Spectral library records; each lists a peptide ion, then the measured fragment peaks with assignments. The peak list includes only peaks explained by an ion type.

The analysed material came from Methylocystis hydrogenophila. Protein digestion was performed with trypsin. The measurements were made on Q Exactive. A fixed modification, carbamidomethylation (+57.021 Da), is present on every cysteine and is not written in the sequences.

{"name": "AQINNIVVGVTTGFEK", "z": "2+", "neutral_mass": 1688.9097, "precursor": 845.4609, "data": [[120.081, 6, "imm. F"], [129.102, 6, "y1-H2O"], [147.113, 6, "y1"], [183.076, 21, "b2-NH3"], [200.103, 77, "b2"], [228.134, 10, "int IN"], [229.093, 8, "int NN"], [258.145, 5, "y2-H2O"], [276.155, 4, "y2"], [313.187, 12, "b3"], [342.177, 26, "int INN"], [356.192, 5, "int QIN"], [423.225, 5, "y3"], [427.231, 5, "b4"], [441.246, 6, "int NNIV"], [455.263, 7, "int INNI"], [480.244, 12, "y4"], [524.246, 20, "b5-NH3"], [541.270, 12, "b5"], [581.291, 15, "y5"], [637.330, 15, "b6-NH3"], [654.359, 16, "b6"], [682.340, 32, "y6"], [736.398, 6, "b7-NH3"], [781.406, 9, "y7"], [838.430, 71, "y8"], [937.499, 65, "y9"], [1036.567, 100, "y10"], [1149.649, 25, "y11"], [1263.696, 16, "y12"], [1377.740, 27, "y13"], [1490.822, 12, "y14"]]}
Probability correct: 99%

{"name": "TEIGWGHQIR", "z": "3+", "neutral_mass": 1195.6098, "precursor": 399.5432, "data": [[84.045, 19, "imm. E-H2O"], [86.097, 89, "imm. L/I"], [101.071, 9, "imm. Q"], [102.055, 13, "imm. E"], [110.072, 14, "imm. H"], [143.118, 6, "int IG-CO"], [158.091, 4, "y1-NH3"], [159.091, 49, "imm. W"], [171.112, 7, "int IG"], [175.119, 30, "y1"], [195.088, 4, "int GH"], [203.103, 100, "a2"], [213.087, 6, "b2-H2O"], [216.113, 20, "int GW-CO"], [231.098, 51, "b2"], [244.108, 16, "int GW"], [277.164, 25, "y4++"], [288.203, 12, "y2"], [301.130, 14, "int GWG"], [305.674, 29, "y5++"], [390.201, 24, "y6-NH3++"], [416.262, 26, "y3"], [427.225, 78, "y7++"], [483.767, 29, "y8++"], [539.280, 11, "y9-H2O++"], [553.321, 19, "y4"], [610.342, 78, "y5"], [796.419, 13, "y6"], [853.442, 39, "y7"]]}
Probability correct: 99%

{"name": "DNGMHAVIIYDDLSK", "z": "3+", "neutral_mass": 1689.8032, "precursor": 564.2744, "data": [[129.102, 23, "y1-H2O"], [136.076, 54, "imm. Y"], [147.113, 18, "y1"], [234.145, 27, "y2"], [347.229, 14, "y3"], [394.124, 19, "int YDD"], [462.257, 20, "y4"], [577.282, 36, "y5"], [626.236, 24, "b6"], [637.340, 11, "y11++"], [725.304, 50, "b7"], [740.346, 100, "y6"], [821.364, 16, "b8-NH3"], [838.387, 42, "b8"], [853.432, 41, "y7"]]}
Probability correct: 99%

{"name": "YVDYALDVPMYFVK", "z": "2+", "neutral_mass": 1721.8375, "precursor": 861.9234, "data": [[120.081, 27, "imm. F"], [129.102, 14, "y1-H2O"], [130.087, 4, "y1-NH3"], [136.076, 100, "imm. Y"], [147.113, 11, "y1"], [185.129, 6, "int AL"], [207.113, 6, "int YA-CO"], [229.100, 7, "int PM"], [235.110, 11, "int YA"], [235.144, 90, "a2"], [246.181, 7, "y2"], [251.102, 16, "int DY-CO"], [263.139, 35, "b2"], [279.098, 17, "int DY"], [300.157, 5, "int ALD"], [312.155, 6, "int DVP"], [348.195, 4, "int YAL"], [350.135, 32, "int DYA"], [378.166, 70, "b3"], [392.164, 17, "int PMY"], [393.249, 17, "y3"], [449.204, 11, "int VDYA"], [463.219, 11, "int DYAL"], [539.231, 16, "int PMYF"], [541.230, 5, "b4"], [556.317, 14, "y4"], [612.267, 7, "b5"], [638.302, 12, "int PMYFV"], [784.407, 91, "y6"], [883.476, 35, "y7"], [998.500, 42, "y8"], [1111.586, 42, "y9"], [1182.622, 32, "y10"], [1345.686, 13, "y11"], [1460.717, 28, "y12"]]}
Probability correct: 99%

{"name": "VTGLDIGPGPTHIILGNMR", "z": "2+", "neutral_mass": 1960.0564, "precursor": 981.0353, "data": [[173.129, 5, "a2"], [175.120, 12, "y1"], [201.123, 15, "b2"], [240.134, 13, "b3-H2O"], [258.146, 12, "b3"], [286.141, 11, "int GLD"], [306.161, 4, "y2"], [343.235, 11, "a4"], [371.229, 4, "b4"], [387.188, 25, "int TGLD"], [468.245, 18, "b5-H2O"], [477.225, 25, "y4"], [486.256, 29, "b5"], [576.326, 11, "y10++"], [590.311, 29, "y5"], [653.359, 57, "y12++"], [681.869, 74, "y13++"], [703.393, 19, "y6"], [738.412, 50, "y14++"], [795.926, 14, "y15++"], [810.435, 4, "b9"], [816.478, 16, "y7"], [880.974, 20, "y17++"], [931.497, 14, "y18++"], [953.537, 11, "y8"], [972.034, 26, "parent-H2O++"], [1151.645, 21, "y10"], [1208.660, 16, "y11"], [1258.681, 4, "b13"], [1305.710, 80, "y12"], [1362.735, 100, "y13"], [1371.763, 9, "b14"], [1475.819, 15, "y14"], [1484.850, 4, "b15"], [1590.843, 18, "y15"]]}
Probability correct: 99%